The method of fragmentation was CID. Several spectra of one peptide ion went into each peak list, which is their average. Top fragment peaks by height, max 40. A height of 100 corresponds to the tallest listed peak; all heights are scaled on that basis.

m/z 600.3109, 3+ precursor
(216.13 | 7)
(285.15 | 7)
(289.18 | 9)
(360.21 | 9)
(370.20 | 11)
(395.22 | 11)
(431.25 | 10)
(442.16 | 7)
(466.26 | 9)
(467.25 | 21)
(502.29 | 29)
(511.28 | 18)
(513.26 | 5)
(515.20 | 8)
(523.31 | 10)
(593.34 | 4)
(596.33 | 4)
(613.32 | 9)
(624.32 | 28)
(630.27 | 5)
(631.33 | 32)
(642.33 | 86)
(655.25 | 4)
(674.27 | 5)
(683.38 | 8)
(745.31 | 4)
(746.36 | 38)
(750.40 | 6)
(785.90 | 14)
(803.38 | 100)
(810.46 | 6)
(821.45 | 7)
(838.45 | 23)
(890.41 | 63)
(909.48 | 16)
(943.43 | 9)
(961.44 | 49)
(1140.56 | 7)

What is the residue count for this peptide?
Residues: 19.

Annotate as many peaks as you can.
y3 +AAK at 289.18 | y4 +A at 360.21 | y5 +A at 431.25 | y5++ at 216.13 | y6 +A at 502.29 | y7 +E at 631.33 | y8 +D at 746.36 | y9 +G at 803.38 | y10 +S at 890.41 | y11 +A at 961.44 | y17++ at 785.90 | b6 at 642.33 | b7++ +P at 370.20 | b8 +V at 838.45 | b9 +A at 909.48 | y7-H2O at 613.32 | y11-H2O at 943.43 | b6-H2O at 624.32 | a8 at 810.46 | int(AAAA) at 285.15 | int(PTPV) at 395.22 | int(PTPVA) at 466.26

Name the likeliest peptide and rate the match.
DISKPTPVASGDEAAAAAK [very high, 99%]

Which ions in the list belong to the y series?
y3, y4, y5, y6, y7, y8, y9, y10, y11 and y17.

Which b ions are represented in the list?
b6, b7, b8 and b9.

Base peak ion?
For m/z 803.38, the assignment is y9: the last 9 residues (GDEAAAAAK), charge 1+.